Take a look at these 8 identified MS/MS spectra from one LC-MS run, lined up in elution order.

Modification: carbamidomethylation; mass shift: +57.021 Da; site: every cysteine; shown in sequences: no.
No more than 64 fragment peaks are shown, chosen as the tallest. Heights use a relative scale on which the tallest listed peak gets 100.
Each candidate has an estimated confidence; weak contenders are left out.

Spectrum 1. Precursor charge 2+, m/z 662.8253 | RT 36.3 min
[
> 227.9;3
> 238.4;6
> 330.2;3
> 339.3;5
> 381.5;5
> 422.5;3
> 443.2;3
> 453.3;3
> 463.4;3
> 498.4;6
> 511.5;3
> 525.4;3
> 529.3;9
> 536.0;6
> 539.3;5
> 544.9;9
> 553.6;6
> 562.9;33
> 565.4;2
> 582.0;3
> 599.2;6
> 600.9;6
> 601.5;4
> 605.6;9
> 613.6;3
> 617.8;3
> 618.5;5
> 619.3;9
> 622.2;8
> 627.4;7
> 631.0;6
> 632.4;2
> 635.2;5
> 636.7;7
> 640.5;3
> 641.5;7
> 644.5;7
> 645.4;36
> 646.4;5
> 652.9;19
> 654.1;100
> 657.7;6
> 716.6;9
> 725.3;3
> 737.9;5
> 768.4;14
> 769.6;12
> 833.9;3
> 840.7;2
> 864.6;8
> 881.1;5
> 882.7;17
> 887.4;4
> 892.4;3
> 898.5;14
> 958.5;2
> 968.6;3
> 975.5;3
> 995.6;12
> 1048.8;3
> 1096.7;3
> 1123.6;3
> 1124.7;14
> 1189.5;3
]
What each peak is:
* 238.4 = y2
* 768.4 = y7
* 882.7 = y8
* 995.6 = y9
* 1124.7 = y10
* 562.9 = y10(2+)
* 330.2 = b3
* 443.2 = b4
* 887.4 = b8
* 958.5 = b9
* 864.6 = y8-H2O
* 539.3 = b5-H2O
* 529.3 = a5
* 654.1 = precursor-H2O(2+)
Possible sequences: {"TVEINNTDAEGR[+6.0201]": "99%"}
Modified residues: a heavy SILAC label on R12
Formula: C46[13C]6H87N17O23
Protein: Probable aminopeptidase NPEPL1 (Npepl1, Q6NSR8)
Position in protein: 335-346
Taxon: Mus musculus
Order not shown by the fragments: T1-V2, N6-D8, G11-R12

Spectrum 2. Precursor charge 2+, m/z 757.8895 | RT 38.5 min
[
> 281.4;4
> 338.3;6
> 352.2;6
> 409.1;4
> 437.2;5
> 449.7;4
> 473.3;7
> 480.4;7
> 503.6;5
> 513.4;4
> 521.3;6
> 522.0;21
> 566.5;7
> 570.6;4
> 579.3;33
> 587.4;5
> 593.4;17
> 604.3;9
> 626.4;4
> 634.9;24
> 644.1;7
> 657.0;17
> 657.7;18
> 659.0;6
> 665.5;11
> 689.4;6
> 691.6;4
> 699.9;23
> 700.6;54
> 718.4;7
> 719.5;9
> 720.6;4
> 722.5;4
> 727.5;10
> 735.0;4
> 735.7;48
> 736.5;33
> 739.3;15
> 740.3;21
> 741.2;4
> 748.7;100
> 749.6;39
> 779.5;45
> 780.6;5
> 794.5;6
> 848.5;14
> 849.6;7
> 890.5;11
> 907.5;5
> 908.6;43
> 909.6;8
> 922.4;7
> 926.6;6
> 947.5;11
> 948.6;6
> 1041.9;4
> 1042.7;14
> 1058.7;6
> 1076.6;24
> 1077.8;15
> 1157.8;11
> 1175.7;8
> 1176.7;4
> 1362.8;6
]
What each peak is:
* 281.4 = y3
* 352.2 = y4
* 480.4 = y5
* 593.4 = y6
* 722.5 = y7
* 779.5 = y8
* 908.6 = y9
* 1042.7 = y10
* 522.0 = y10(2+)
* 1157.8 = y11
* 644.1 = y12(2+)
* 700.6 = y13(2+)
* 473.3 = b4
* 922.4 = b8
* 1362.8 = b13
* 890.5 = y9-H2O
* 634.9 = y12-H2O(2+)
* 718.4 = b6-H2O
* 719.5 = b6-NH3
* 579.3 = y11(2+) or a5
* 748.7 = precursor-H2O(2+)
* 720.6 = b6-NH3 isotope
* 780.6 = y8 isotope
* 909.6 = y9 isotope
Possible sequences: {"DLEDK[+6.0201]EGEIQAGAK[+6.0201]": "99%"}
Modified residues: a heavy SILAC label on K5 and a heavy SILAC label on K14
Formula: C50[13C]12H103N17O26
Protein: Cytoplasmic dynein 1 intermediate chain 2 (Dync1i2, O88487)
Position in protein: 225-238
Taxon: Mus musculus
Order not shown by the fragments: G12-A13

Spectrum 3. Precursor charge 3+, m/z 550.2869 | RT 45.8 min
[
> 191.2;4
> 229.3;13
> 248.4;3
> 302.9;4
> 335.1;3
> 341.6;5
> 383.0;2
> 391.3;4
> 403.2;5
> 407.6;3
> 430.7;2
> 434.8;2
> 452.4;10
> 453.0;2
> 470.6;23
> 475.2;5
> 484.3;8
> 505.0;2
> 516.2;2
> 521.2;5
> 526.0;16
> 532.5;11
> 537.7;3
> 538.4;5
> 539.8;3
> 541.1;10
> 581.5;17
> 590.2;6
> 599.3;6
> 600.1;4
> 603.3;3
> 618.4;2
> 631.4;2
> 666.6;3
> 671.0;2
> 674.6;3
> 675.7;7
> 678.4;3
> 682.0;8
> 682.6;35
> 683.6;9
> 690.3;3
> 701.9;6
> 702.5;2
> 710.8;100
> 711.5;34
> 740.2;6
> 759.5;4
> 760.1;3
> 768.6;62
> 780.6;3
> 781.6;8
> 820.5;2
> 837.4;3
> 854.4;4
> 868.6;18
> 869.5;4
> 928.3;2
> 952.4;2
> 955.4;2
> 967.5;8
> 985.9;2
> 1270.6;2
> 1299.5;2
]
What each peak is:
* 452.4 = y4
* 581.5 = y5
* 682.6 = y6
* 781.6 = y7
* 391.3 = y7(2+)
* 675.7 = y12(2+)
* 710.8 = y13(2+)
* 768.6 = y14(2+)
* 229.3 = b2
* 868.6 = b8
* 434.8 = b8(2+)
* 967.5 = b9
* 599.3 = b11(2+)
* 248.4 = y2-H2O
* 532.5 = b5-NH3
* 526.0 = b10-H2O(2+)
* 683.6 = y6 isotope
* 869.5 = b8 isotope
Possible sequences: {"IDADK[+6.0201]DGFVTEGELK[+6.0201]": "99%"}
Modified residues: a heavy SILAC label on K5 and a heavy SILAC label on K15
Formula: C59[13C]12H113N17O27
Protein: Calumenin (Calu, Q6XLQ8)
Position in protein: 80-94
Taxon: Mus musculus
Order not shown by the fragments: D4-F8, G12-K15

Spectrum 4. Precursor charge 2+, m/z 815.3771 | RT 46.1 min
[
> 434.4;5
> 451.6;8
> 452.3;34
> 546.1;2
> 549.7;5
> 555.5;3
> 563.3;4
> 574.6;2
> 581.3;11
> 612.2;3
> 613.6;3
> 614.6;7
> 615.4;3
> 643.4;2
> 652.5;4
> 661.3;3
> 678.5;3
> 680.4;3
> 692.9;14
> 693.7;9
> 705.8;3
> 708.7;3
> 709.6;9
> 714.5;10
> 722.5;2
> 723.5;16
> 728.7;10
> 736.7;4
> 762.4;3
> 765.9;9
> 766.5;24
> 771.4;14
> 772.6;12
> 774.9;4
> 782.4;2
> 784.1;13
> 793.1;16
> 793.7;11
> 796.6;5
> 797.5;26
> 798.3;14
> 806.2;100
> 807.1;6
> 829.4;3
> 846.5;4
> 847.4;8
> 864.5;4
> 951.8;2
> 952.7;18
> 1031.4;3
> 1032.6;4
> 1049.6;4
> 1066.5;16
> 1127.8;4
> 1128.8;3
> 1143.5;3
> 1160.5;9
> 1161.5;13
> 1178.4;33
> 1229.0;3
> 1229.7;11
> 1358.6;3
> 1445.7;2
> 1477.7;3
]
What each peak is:
* 452.3 = y4
* 581.3 = y5
* 652.5 = y6
* 709.6 = y7
* 766.5 = y8
* 952.7 = y9
* 1066.5 = y10
* 1229.7 = y11
* 1358.6 = y12
* 1445.7 = y13
* 723.5 = y13(2+)
* 678.5 = b6
* 864.5 = b7
* 1178.4 = b11
* 1477.7 = b14
* 434.4 = y4-H2O
* 563.3 = y5-H2O
* 714.5 = y13-H2O(2+)
* 661.3 = b6-NH3
* 846.5 = b7-H2O
* 847.4 = b7-NH3
* 1031.4 = b10-H2O
* 1032.6 = b10-NH3
* 1160.5 = b11-H2O
* 1161.5 = b11-NH3
* 806.2 = precursor-H2O(2+)
Possible sequences: {"LASEYNWGGAEPSDK[+6.0201]": "99%"}
Modified residues: a heavy SILAC label on K15
Formula: C65[13C]6H102N18O26
Protein: N-terminal kinase-like protein (Scyl1, Q9EQC5)
Position in protein: 717-731
Taxon: Mus musculus
Order not shown by the fragments: L1-A2, P12-D14

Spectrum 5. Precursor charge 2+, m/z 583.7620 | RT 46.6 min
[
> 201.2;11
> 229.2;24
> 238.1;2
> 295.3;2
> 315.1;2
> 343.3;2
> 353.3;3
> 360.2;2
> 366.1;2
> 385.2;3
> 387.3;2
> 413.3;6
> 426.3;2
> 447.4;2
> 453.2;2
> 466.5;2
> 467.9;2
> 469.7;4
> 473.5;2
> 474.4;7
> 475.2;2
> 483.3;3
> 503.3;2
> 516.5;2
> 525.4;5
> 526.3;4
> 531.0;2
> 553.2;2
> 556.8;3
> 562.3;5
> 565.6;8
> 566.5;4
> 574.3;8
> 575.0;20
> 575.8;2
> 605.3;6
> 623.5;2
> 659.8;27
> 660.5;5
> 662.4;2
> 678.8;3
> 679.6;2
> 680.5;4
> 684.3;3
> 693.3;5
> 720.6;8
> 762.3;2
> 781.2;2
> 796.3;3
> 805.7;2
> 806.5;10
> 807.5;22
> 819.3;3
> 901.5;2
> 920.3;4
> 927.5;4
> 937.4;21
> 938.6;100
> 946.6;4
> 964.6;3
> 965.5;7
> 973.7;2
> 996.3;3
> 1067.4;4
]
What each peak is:
* 474.4 = y4
* 720.6 = y6
* 807.5 = y7
* 938.6 = y8
* 229.2 = b2
* 562.3 = b5
* 693.3 = b6
* 927.5 = b8
* 201.2 = a2
* 575.0 = precursor-H2O(2+)
* 475.2 = y4 isotope
Possible sequences: {"VEMSDMSFSK[+6.0201]": "99%"}
Modified residues: a heavy SILAC label on K10
Formula: C42[13C]6H77N11O18S2
Protein: Beta-2-microglobulin (B2m, P01887)
Position in protein: 69-78
Taxon: Mus musculus
Order not shown by the fragments: V1-E2, S7-F8, S9-K10

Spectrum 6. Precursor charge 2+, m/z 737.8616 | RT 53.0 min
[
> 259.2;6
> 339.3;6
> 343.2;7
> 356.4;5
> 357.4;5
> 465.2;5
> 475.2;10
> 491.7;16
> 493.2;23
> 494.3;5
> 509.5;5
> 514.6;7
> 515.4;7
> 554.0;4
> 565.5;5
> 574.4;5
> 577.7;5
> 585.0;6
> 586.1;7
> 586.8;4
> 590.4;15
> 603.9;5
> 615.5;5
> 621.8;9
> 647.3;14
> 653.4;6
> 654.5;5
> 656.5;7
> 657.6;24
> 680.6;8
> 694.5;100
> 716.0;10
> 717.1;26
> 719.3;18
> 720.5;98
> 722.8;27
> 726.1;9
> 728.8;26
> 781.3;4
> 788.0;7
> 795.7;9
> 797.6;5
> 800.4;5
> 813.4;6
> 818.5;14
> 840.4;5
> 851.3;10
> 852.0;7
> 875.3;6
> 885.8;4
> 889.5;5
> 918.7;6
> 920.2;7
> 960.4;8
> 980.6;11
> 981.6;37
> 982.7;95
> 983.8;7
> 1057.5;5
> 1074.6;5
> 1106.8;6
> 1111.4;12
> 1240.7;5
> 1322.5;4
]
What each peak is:
* 515.4 = y4
* 657.6 = y6
* 982.7 = y9
* 491.7 = y9(2+)
* 1111.4 = y10
* 1240.7 = y11
* 493.2 = b4
* 590.4 = b5
* 719.3 = b6
* 818.5 = b7
* 889.5 = b8
* 960.4 = b9
* 1074.6 = b10
* 1322.5 = b12
* 475.2 = b4-H2O
* 800.4 = b7-H2O
* 1057.5 = b10-NH3
* 465.2 = a4
* 728.8 = precursor-H2O(2+)
* 494.3 = b4 isotope
* 983.8 = y9 isotope
Possible sequences: {"FSEEPEVAANFTK[+6.0201]": "99%"}
Modified residues: a heavy SILAC label on K13
Formula: C60[13C]6H97N15O23
Protein: Nucleolar protein 56 (Nop56, Q9D6Z1)
Position in protein: 553-565
Taxon: Mus musculus
Order not shown by the fragments: F1-S2, F11-T12

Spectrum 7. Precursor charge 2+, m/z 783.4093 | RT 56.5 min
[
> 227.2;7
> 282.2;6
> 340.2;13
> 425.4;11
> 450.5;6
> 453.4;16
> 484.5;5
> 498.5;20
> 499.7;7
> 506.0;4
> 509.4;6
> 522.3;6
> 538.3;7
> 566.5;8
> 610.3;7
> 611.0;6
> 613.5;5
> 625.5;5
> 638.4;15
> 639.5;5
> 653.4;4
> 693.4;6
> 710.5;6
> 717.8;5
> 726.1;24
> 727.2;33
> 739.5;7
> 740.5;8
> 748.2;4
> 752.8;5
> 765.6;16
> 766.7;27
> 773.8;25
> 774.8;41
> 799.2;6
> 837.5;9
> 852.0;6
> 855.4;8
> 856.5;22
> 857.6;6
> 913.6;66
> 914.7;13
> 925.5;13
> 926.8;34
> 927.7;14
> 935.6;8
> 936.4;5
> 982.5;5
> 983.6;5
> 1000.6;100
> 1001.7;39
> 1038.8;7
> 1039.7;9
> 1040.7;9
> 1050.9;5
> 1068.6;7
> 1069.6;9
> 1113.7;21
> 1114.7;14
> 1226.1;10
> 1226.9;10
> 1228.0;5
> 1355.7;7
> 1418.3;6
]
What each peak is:
* 282.2 = y2
* 498.5 = y4
* 613.5 = y5
* 856.5 = y8
* 913.6 = y9
* 1000.6 = y10
* 1113.7 = y11
* 1226.9 = y12
* 1355.7 = y13
* 727.2 = y14(2+)
* 340.2 = b3
* 453.4 = b4
* 566.5 = b5
* 653.4 = b6
* 710.5 = b7
* 1068.6 = b11
* 982.5 = y10-H2O
* 935.6 = b10-H2O
* 425.4 = a4
* 625.5 = a6
* 739.5 = a8
* 774.8 = precursor-H2O(2+)
* 499.7 = y4 isotope
* 857.6 = y8 isotope
* 914.7 = y9 isotope
* 1001.7 = y10 isotope
* 1114.7 = y11 isotope
* 1228.0 = y12 isotope
Possible sequences: {"IPELLSGGSVDSETR[+6.0201]": "99%"}
Modified residues: a heavy SILAC label on R15
Formula: C59[13C]6H110N18O26
Protein: Leukocyte elastase inhibitor (Serpinb9, O08797)
Position in protein: 144-158
Taxon: Mus musculus
Order not shown by the fragments: G8-V10, S12-E13, T14-R15

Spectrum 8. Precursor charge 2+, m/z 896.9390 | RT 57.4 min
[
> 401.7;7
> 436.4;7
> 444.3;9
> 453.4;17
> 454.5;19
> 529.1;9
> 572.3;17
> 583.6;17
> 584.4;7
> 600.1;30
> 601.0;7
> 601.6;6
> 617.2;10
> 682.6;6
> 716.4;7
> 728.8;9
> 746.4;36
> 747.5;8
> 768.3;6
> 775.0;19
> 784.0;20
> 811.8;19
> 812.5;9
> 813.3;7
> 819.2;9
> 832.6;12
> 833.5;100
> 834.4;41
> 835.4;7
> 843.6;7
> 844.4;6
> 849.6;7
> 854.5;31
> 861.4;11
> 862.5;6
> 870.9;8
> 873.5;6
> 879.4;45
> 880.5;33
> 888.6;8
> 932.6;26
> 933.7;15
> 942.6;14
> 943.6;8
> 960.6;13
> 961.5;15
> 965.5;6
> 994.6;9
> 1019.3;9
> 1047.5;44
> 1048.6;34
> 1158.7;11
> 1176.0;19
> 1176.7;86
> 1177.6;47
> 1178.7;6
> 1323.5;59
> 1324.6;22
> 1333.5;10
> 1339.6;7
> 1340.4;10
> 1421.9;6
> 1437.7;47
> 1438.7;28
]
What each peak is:
* 454.5 = y4
* 583.6 = y5
* 833.5 = y7
* 932.6 = y8
* 1176.7 = y10
* 1323.5 = y11
* 1437.7 = y12
* 819.2 = y14(2+)
* 617.2 = b6
* 861.4 = b8
* 960.6 = b9
* 1339.6 = b12
* 436.4 = y4-H2O
* 1158.7 = y10-H2O
* 453.4 = b5-NH3
* 843.6 = b8-H2O
* 746.4 = b7 or y6
* 1047.5 = y9 or b10
* 834.4 = y7 isotope
* 862.5 = b8 isotope
* 933.7 = y8 isotope
* 1177.6 = y10 isotope
* 1324.6 = y11 isotope
* 1438.7 = y12 isotope
Possible sequences: {"VGAQNFEDVSYESTLK[+6.0201]": "99%"}
Modified residues: a heavy SILAC label on K16
Formula: C72[13C]6H119N19O29
Protein: Thimet oligopeptidase (Thop1, Q8C1A5)
Position in protein: 51-66
Taxon: Mus musculus
Order not shown by the fragments: V1-G2, A3-Q4, E7-D8, S10-Y11, S13-K16

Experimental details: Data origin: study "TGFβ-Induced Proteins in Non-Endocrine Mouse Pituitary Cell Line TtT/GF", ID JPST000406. Source organism: Mus musculus. Conditions of this sample: strain: TtT/GF; material: cultured cells; silac mix: vehicle (light) and SB431542 TGFβ receptor I inhibitor (heavy); fraction: fraction 3. Protein cleavage by trypsin. The instrument was LTQ Orbitrap. MS2 resolution: low (0.5 m/z tolerance).